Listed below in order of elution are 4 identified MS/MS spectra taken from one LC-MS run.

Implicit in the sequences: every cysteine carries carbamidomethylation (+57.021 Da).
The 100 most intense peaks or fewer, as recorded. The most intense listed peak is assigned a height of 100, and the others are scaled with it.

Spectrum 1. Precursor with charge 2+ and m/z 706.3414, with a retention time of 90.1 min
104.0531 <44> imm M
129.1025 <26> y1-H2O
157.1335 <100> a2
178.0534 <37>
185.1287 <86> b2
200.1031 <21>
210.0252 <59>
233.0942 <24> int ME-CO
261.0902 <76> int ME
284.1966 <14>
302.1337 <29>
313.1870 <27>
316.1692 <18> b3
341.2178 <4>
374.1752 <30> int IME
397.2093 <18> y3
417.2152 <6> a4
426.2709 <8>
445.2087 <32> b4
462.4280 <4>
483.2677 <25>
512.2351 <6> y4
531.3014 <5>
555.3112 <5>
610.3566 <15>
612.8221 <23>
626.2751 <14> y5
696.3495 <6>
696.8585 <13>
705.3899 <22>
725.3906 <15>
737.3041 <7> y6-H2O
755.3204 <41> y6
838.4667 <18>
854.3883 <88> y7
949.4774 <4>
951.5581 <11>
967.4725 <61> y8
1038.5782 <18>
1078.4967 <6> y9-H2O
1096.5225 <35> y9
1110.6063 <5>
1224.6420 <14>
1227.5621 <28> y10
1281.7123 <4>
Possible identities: {"AIMEIVENDSYK": 0.99}
Elemental formula: C61H98N14O22S | Calculated mass: 1410.6701 Da | Protein's organism: Caenorhabditis elegans | Neutral mass: 1410.668 Da | Residues whose order the peaks leave open: A1-I2, S10-K12
Likely also present: SVDASLLDKFSTK/2 at m/z 705.88, with 302.1337 b3, 610.3566 y5, 838.4667 y7, 1038.5782 y9, 1224.6420 y11

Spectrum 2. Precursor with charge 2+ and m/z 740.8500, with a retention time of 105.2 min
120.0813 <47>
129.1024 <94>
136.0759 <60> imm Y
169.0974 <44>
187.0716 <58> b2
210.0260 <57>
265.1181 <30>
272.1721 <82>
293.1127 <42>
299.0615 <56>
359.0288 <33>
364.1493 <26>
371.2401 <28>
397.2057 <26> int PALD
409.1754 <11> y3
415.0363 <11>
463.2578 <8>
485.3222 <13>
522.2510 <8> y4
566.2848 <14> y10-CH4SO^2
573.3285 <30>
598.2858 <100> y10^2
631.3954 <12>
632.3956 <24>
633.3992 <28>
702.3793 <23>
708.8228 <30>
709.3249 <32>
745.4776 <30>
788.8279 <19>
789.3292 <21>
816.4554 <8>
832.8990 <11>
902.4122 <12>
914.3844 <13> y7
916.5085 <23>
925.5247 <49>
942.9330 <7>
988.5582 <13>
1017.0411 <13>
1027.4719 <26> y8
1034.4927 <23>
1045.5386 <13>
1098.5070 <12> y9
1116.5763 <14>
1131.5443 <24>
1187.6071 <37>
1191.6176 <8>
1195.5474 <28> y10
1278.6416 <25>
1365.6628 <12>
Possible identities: {"EGVPALDNYLDKM[+15.9949]": 0.99}
Elemental formula: C64H101N15O23S | Calculated mass: 1479.6915 Da | Protein's organism: Caenorhabditis elegans | Neutral mass: 1479.685 Da | Residues whose order the peaks leave open: E1-G2, D7-Y9, D11-M13

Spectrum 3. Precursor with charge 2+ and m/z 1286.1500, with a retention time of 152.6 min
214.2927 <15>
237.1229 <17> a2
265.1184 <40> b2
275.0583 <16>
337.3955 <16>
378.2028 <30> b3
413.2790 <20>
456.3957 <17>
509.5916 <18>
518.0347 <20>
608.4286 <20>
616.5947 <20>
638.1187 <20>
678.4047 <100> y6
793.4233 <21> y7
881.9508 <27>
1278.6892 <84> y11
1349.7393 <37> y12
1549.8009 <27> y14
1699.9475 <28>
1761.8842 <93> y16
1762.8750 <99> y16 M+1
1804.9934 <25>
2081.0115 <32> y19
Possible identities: {"TYLLGFDPDAEAPLQFDGPHVIR": 0.90}
Elemental formula: C119H175N29O35 | Calculated mass: 2570.2805 Da | Protein's organism: Caenorhabditis elegans | Neutral mass: 2570.285 Da | Residues whose order the peaks leave open: T1-Y2, G5-D7, P8-D9, A10-E11, P13-F16, G18-R23

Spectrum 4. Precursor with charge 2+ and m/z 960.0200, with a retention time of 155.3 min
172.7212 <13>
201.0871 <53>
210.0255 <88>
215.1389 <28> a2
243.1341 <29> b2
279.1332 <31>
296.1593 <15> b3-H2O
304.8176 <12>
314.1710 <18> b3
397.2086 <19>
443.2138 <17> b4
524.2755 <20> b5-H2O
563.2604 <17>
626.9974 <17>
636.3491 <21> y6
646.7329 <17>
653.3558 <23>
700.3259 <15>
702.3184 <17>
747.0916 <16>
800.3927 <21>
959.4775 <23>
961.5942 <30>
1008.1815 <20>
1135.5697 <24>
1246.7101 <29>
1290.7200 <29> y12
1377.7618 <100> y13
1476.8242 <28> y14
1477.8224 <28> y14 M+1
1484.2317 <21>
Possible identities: {"ELAEVSDDVIIVTSSLTK": 0.90}
Elemental formula: C83H143N19O32 | Calculated mass: 1918.0147 Da | Protein's organism: Caenorhabditis elegans | Neutral mass: 1918.025 Da | Residues whose order the peaks leave open: E1-L2, D7-V12, T13-K18

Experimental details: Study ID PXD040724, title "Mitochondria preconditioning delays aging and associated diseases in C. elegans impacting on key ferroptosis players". Taxonomy: Caenorhabditis elegans. Sample conditions: material: whole worms; extract: tryptic digest of worm lysate. Enzyme used for proteolysis: trypsin. What were the spectra measured on? Q Exactive.